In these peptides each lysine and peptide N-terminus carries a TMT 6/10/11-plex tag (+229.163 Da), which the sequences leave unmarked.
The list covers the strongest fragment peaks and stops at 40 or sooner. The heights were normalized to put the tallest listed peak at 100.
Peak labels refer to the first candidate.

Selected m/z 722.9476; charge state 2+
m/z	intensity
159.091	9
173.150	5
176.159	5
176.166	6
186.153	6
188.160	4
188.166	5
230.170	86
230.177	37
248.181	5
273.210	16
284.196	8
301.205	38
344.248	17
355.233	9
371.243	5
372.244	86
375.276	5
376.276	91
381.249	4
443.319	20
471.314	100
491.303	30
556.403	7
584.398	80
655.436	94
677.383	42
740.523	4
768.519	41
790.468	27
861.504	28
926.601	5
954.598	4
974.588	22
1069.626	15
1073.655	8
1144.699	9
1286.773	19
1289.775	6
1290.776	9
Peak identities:
imm(W)	159.091
cleaved tag	230.170
a1	273.210
int(AVL)	284.196
b1	301.205
a2	344.248
int(AVLA)	355.233
b2	372.244
y1	376.276
a3	443.319
b3	471.314
y2	491.303
a4	556.403
b4	584.398
b5	655.436
y3	677.383
a6	740.523
b6	768.519
y4	790.468
y5	861.504
a7	926.601
b7	954.598
y6	974.588
b8	1069.626
y7	1073.655
y8	1144.699
Interpretation: AAVLALWDK [99%]
Molecular formula: C63[13C]8H115N13[15N]2O16
Monoisotopic mass: 1443.8855 Da
Error: -3.4 ppm
Intensity explained: 88%
Measured neutral mass: 1443.881 Da
Residues the ladder does not order: none

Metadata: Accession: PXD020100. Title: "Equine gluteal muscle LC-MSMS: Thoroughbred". The sample analysed here came from Equus caballus. Recorded for this sample: strain: Thoroughbred; material: gluteus medius muscle; mixed groups: 5 RER-susceptible and 5 control horses in one TMT11 multiplex. The protease here was trypsin. Spectra from Q Exactive HF.